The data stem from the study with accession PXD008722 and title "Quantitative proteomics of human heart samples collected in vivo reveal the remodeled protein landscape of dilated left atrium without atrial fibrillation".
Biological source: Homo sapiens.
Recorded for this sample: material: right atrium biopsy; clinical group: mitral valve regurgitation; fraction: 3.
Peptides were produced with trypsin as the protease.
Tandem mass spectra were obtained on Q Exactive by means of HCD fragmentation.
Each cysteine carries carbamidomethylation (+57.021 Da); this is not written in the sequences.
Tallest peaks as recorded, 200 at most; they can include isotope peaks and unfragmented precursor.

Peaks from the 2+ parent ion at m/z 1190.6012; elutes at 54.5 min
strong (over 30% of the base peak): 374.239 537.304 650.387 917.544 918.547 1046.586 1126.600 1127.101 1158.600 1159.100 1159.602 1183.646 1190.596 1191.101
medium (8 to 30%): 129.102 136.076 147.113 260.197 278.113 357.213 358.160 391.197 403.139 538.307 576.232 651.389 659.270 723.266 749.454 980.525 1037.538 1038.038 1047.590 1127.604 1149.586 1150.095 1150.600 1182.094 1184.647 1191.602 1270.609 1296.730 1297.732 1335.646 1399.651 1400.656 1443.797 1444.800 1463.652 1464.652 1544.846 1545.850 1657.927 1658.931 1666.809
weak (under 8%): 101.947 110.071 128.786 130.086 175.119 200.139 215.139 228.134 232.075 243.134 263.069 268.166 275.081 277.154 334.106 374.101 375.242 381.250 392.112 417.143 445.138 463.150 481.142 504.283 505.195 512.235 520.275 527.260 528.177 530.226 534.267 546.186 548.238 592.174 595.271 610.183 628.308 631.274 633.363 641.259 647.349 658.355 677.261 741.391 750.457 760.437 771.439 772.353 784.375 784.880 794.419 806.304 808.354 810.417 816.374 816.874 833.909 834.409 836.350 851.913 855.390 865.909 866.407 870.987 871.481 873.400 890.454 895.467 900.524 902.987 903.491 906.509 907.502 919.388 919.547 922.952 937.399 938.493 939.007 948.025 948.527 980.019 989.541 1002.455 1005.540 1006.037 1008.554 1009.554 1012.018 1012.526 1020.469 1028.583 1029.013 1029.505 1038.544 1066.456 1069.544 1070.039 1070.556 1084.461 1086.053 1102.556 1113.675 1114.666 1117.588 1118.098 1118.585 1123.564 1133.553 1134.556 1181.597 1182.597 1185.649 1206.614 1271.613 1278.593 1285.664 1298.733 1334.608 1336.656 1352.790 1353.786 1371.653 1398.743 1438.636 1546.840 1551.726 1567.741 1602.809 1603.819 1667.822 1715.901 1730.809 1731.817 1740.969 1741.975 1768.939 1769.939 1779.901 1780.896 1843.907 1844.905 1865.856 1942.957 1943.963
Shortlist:
1. IEDM[+15.9949]AM[+15.9949]LTFLHEPAVLYNLK 0.99
Elemental formula: C108H170N24O32S2 | Bond coverage: 17 of 19 | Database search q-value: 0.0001 | Source protein: Myosin-7 (MYH7, P12883) | Species: Homo sapiens | Neutral mass: 2379.188 Da | Residues the ladder does not order: I1-E2, P13-A14
Assignments: y1 147.113 | y2 260.197 | y3 374.239 | y4 537.304 | y5 650.387 | y6 749.454 | y8 917.544 | y9 1046.586 | y10 1183.646 | y11 1296.730 | y12 1443.797 | y13 1544.846 | y14 1657.927 | y15++ 902.987 | y17++ 1012.018 | y18++ 1069.544 | b2 243.134 | b3 358.160 | b4 505.195 | b5 576.232 | b6 723.266 | b7 836.350 | b8 937.399 | b9 1084.461 | b11 1334.608 | b12 1463.652 | b14++ 816.374 | b15 1730.809 | b15++ 865.909 | b16 1843.907 | y1-H2O 129.102 | y1-NH3 130.086 | y3-NH3 357.213 | y4-NH3 520.275 | y5-NH3 633.363 | y8-NH3 900.524 | y9-H2O 1028.583 | y15-CH4SO 1740.969 | y15-CH4SO++ 870.987 | y17-CH4SO++ 980.019 | y18-CH4SO++ 1037.538 | b5-CH4SO 512.235 | b6-CH4SO 659.270 | b7-CH4SO 772.353 | b8-CH4SO 873.400 | b8-H2O 919.388 | b9-CH4SO 1020.469 | b9-H2O 1066.456 | b10-CH4SO 1133.553 | b11-CH4SO 1270.609 | b12-CH4SO 1399.651 | b14-CH4SO 1567.741 | b15-CH4SO 1666.809 | b16-CH4SO 1779.901 | b17-CH4SO 1942.957 | a2 215.139 | a5 548.238 | a7 808.354 | prec-CH4SO++ 1158.600 | prec-H2O++ 1181.597 | prec-NH3++ 1182.094 | prec++ 1190.596 | int. NL-CO 200.139 | int. NL 228.134 | int. DM[+15.9949] 263.069 | int. PAV 268.166 | int. LY 277.154 | int. YN 278.113 | int. DM[+15.9949]A 334.106 | int. EDM[+15.9949]-H2O 374.101 | int. PAVL 381.250 | int. LYN 391.197 | int. EDM[+15.9949] 392.112 | int. EDM[+15.9949]A 463.150 | int. DM[+15.9949]AM[+15.9949] 481.142 | int. LYNL 504.283 | int. FLHE 527.260 | int. PAVLYN 658.355 | immonium H 110.071 | immonium Y 136.076 | y3 iso1 375.242 | y4 iso1 538.307 | y5 iso1 651.389 | y6 iso1 750.457 | b14++ iso1 816.874 | b15++ iso1 866.407 | y15-CH4SO++ iso1 871.481 | y15++ iso1 903.491 | y8 iso1 918.547 | y8 iso2 919.547 | y17-CH4SO++ iso1 980.525 | y17++ iso1 1012.526 | y18-CH4SO++ iso1 1038.038 | y18-CH4SO++ iso2 1038.544 | y9 iso1 1047.590 | y18++ iso1 1070.039 | b10-CH4SO iso1 1134.556 | prec-CH4SO++ iso1 1159.100 | prec-CH4SO++ iso2 1159.602 | prec-NH3++ iso1 1182.597 | y10 iso1 1184.647 | y10 iso2 1185.649 | prec++ iso1 1191.101 | prec++ iso2 1191.602 | b11-CH4SO iso1 1271.613 | y11 iso1 1297.732 | y11 iso2 1298.733 | b12-CH4SO iso1 1400.656 | y12 iso1 1444.800 | b12 iso1 1464.652 | y13 iso1 1545.850 | y13 iso2 1546.840 | y14 iso1 1658.931 | b15-CH4SO iso1 1667.822 | b15 iso1 1731.817 | y15-CH4SO iso1 1741.975 | b16-CH4SO iso1 1780.896 | b16 iso1 1844.905 | b17-CH4SO iso1 1943.963